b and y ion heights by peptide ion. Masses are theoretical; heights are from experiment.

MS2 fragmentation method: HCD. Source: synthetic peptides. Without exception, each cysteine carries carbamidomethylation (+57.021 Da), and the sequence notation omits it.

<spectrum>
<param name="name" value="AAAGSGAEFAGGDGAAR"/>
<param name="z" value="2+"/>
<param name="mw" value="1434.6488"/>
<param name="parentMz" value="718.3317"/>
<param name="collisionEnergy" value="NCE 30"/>
<mz_array>143.081 175.119 214.119 246.156 271.140 317.193 358.172 374.215 411.199 415.194 486.231 489.242 511.239 546.263 583.265 603.284 611.776 615.273 647.295 674.322 762.342 821.390 950.433 1021.470 1078.491 1165.523 1222.545 1293.582</mz_array>
<intensity_array>0.695 0.290 0.193 0.134 0.158 0.024 0.102 0.468 0.036 0.128 0.109 0.052 0.026 0.179 0.072 0.991 0.046 0.109 0.104 0.982 0.062 1.000 0.795 0.268 0.474 0.204 0.219 0.076</intensity_array>
<ann>"b2" "y1" "b3" "y2" "b4" "y3" "b5" "y4" "y9++" "b6" "b7" "y5" "y11++" "y6" "y13++" "y7" "y14++" "b8" "y15++" "y8" "b9" "y9" "y10" "y11" "y12" "y13" "y14" "y15"</ann>
</spectrum>

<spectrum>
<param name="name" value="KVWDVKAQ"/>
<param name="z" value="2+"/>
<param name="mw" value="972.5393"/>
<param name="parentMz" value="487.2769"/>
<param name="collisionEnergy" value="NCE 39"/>
<mz_array>147.076 218.114 228.171 346.208 414.242 445.277 529.277 560.304 628.345 746.383 756.440 827.477 845.452</mz_array>
<intensity_array>1.000 0.338 0.811 0.895 0.320 0.391 0.275 0.213 0.179 0.316 0.019 0.043 0.056</intensity_array>
<ann>"y1" "y2" "b2" "y3" "b7++" "y4" "b4" "y5" "b5" "y6" "b6" "b7" "y7"</ann>
</spectrum>

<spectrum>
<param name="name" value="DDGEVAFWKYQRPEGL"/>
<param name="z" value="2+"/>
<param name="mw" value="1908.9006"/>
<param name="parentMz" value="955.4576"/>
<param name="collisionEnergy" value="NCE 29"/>
<mz_array>132.102 231.061 288.083 415.219 417.125 495.772 516.194 571.320 587.231 588.812 662.346 697.864 699.378 734.299 747.399 748.352 811.920 840.431 861.400 862.442 889.910 897.944 920.378 990.537 1176.616 1211.537 1323.684 1339.595 1394.722 1493.790 1495.696</mz_array>
<intensity_array>0.008 0.132 0.251 0.243 0.810 0.063 0.273 0.295 0.401 0.128 0.156 0.353 0.302 0.202 0.330 0.083 0.054 0.454 0.119 1.000 0.040 0.201 0.110 0.817 0.765 0.044 0.412 0.019 0.311 0.034 0.026</intensity_array>
<ann>"y1" "b2" "b3" "y4" "b4" "y8++" "b5" "y5" "b6" "y9++" "y10++" "y11++" "y6" "b7" "y12++" "b12++" "y13++" "y14++" "b14++" "y7" "b15++" "y15++" "b8" "y8" "y9" "b10" "y10" "b11" "y11" "y12" "b12"</ann>
</spectrum>

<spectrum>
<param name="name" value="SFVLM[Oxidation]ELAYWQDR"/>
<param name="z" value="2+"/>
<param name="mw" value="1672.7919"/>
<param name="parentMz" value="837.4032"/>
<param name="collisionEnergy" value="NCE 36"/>
<mz_array>175.119 235.108 290.146 334.176 418.204 447.260 594.296 604.284 723.338 767.347 838.384 951.468 1080.511 1227.546 1340.630</mz_array>
<intensity_array>0.440 1.000 0.087 0.435 0.164 0.047 0.013 0.431 0.012 0.506 0.738 0.525 0.490 0.098 0.063</intensity_array>
<ann>"y1" "b2" "y2" "b3" "y3" "b4" "b5" "y4" "b6" "y5" "y6" "y7" "y8" "y9" "y10"</ann>
</spectrum>

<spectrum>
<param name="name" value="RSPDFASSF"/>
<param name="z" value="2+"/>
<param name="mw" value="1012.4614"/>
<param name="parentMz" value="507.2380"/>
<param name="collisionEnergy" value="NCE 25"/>
<mz_array>166.086 244.140 253.118 302.148 337.666 340.150 381.182 411.187 424.698 456.220 558.256 603.289 674.326 761.358 770.336 848.390</mz_array>
<intensity_array>0.964 0.027 0.899 0.034 0.223 0.170 0.100 0.026 0.016 0.200 0.013 0.436 1.000 0.959 0.012 0.696</intensity_array>
<ann>"y1" "b2" "y2" "b5++" "b6++" "y3" "b7++" "y4" "b8++" "b4" "y5" "b5" "b6" "b7" "y7" "b8"</ann>
</spectrum>

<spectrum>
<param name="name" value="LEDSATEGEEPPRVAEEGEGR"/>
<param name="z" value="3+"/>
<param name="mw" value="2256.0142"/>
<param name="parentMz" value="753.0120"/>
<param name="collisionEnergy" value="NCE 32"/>
<mz_array>175.119 232.140 243.134 358.161 418.204 547.247 598.805 663.326 727.847 747.327 756.358 820.879 871.403 906.922 950.438 1007.951 1072.472</mz_array>
<intensity_array>0.118 0.146 0.247 0.139 0.141 0.073 0.958 0.083 0.104 0.075 0.786 0.527 0.807 0.277 0.451 1.000 0.271</intensity_array>
<ann>"y1" "y2" "b2" "b3" "y4" "y5" "y11++" "y12++" "y13++" "y7" "y14++" "y15++" "y16++" "y17++" "y18++" "y19++" "y20++"</ann>
</spectrum>

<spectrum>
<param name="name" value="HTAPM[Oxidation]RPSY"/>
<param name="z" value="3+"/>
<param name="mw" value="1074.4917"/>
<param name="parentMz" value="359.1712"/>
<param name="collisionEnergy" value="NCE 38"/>
<mz_array>182.081 239.114 269.113 310.151 355.674 366.166 407.204 522.267</mz_array>
<intensity_array>0.451 1.000 0.153 0.635 0.170 0.158 0.082 0.248</intensity_array>
<ann>"y1" "b2" "y2" "b3" "b6++" "y3" "b4" "y4"</ann>
</spectrum>

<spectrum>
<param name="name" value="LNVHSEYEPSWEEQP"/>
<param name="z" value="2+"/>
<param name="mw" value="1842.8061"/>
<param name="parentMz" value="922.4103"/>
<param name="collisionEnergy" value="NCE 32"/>
<mz_array>116.071 228.134 244.129 327.203 373.172 464.262 535.251 551.294 671.807 680.336 736.328 843.400 872.378 972.442 1069.495 1156.527 1342.606 1471.649 1600.691</mz_array>
<intensity_array>0.242 0.047 0.046 0.021 0.017 0.218 0.055 0.125 0.032 0.225 0.040 0.265 0.035 1.000 0.037 0.208 0.136 0.069 0.059</intensity_array>
<ann>"y1" "b2" "y2" "b3" "y3" "b4" "b9++" "b5" "b11++" "b6" "b12++" "b7" "y7" "b8" "b9" "b10" "b11" "b12" "b13"</ann>
</spectrum>

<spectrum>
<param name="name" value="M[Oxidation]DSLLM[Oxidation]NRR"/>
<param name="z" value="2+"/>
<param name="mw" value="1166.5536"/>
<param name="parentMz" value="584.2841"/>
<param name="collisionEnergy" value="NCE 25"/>
<mz_array>175.119 263.070 350.102 453.253 463.186 510.766 576.270 993.449</mz_array>
<intensity_array>0.097 0.029 0.016 1.000 0.021 0.021 0.208 0.047</intensity_array>
<ann>"y1" "b2" "b3" "y7++" "b4" "y8++" "b5" "b8"</ann>
</spectrum>

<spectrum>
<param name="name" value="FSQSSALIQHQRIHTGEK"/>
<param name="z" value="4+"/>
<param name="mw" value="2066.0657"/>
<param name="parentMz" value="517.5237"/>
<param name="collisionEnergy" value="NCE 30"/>
<mz_array>147.113 235.108 333.177 363.166 434.225 449.581 484.767 487.276 510.955 539.966 553.297 568.976 571.283 578.973 611.662 614.309 617.326 640.673 673.868 692.360 730.410 765.929 809.445 852.961</mz_array>
<intensity_array>0.211 0.345 0.043 0.053 0.133 0.068 0.142 0.148 0.194 0.180 0.319 0.495 0.076 0.080 0.067 0.068 0.492 0.285 0.680 0.046 0.429 0.357 0.405 1.000</intensity_array>
<ann>"y1" "b2" "y3" "b3" "y4" "y11+++" "y8++" "y12+++" "y13+++" "y14+++" "y9++" "y15+++" "y5" "b15+++" "y16+++" "b11++" "y10++" "y17+++" "y11++" "b12++" "y12++" "y13++" "y14++" "y15++"</ann>
</spectrum>

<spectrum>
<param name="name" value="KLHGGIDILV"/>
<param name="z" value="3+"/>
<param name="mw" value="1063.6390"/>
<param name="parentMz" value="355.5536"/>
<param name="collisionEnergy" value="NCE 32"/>
<mz_array>118.086 231.170 242.186 303.690 361.203 379.245 493.288 606.372 721.399 834.483</mz_array>
<intensity_array>0.636 0.063 0.167 0.047 0.465 0.138 0.076 0.144 1.000 0.148</intensity_array>
<ann>"y1" "y2" "b2" "b6++" "b7++" "b3" "b5" "b6" "b7" "b8"</ann>
</spectrum>

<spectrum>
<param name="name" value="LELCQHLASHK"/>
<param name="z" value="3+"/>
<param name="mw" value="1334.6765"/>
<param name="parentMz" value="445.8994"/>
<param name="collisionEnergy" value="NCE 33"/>
<mz_array>147.113 243.134 284.172 346.696 371.204 410.725 442.241 490.740 516.249 547.282 555.325 595.293 611.803 692.384 781.366 820.442 980.473</mz_array>
<intensity_array>0.353 0.701 0.245 0.074 0.219 0.065 0.437 0.727 0.049 1.000 0.382 0.019 0.472 0.384 0.073 0.186 0.136</intensity_array>
<ann>"y1" "b2" "y2" "y6++" "y3" "y7++" "y4" "y8++" "b4" "y9++" "y5" "b10++" "y10++" "y6" "b6" "y7" "y8"</ann>
</spectrum>